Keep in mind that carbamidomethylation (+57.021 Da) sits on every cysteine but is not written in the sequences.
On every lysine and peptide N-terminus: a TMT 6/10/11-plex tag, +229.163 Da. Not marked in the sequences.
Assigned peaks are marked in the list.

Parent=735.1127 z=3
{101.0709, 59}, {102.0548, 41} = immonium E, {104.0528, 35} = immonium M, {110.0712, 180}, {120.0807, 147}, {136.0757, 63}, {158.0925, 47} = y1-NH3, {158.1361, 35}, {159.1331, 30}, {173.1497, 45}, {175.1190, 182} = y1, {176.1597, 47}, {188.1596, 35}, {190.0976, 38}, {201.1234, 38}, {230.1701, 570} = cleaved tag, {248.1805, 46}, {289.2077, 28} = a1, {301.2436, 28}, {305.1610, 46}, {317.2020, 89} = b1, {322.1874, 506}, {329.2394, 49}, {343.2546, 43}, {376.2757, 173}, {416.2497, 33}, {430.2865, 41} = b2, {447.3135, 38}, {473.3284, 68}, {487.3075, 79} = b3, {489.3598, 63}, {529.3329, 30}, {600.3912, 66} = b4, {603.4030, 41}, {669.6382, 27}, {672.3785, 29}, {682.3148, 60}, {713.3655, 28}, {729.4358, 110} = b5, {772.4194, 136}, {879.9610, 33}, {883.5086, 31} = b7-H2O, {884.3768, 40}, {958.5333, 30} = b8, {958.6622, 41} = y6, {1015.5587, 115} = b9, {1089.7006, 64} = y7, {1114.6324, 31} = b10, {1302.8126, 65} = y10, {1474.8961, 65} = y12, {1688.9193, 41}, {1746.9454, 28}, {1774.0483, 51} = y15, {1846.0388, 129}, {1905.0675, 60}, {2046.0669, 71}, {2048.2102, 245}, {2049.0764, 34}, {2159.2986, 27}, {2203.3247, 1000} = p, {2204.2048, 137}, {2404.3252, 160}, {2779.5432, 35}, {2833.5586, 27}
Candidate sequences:
#1 SLGIETAGGVMTVLIKR (confident)
Modifications: only the fixed ones; Elemental formula: C92[13C]8H177N23[15N]2O27S; Monoisotopic mass: 2202.3176 Da; Explained intensity: 46%; Bond coverage: 11 of 16; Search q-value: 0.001; Peptide ends: one end was not made by the enzyme

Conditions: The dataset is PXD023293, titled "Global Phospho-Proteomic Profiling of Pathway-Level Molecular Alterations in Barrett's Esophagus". The sample originates from Homo sapiens. Recorded for this sample: material: esophageal biopsy; multiplexed: Barrett's esophagus, paired adjacent normal and non-Barrett's control biopsies. The proteins underwent trypsin digestion. MS used: Q Exactive HF-X. Charge deconvolution was applied to those fragments whose charge was readable.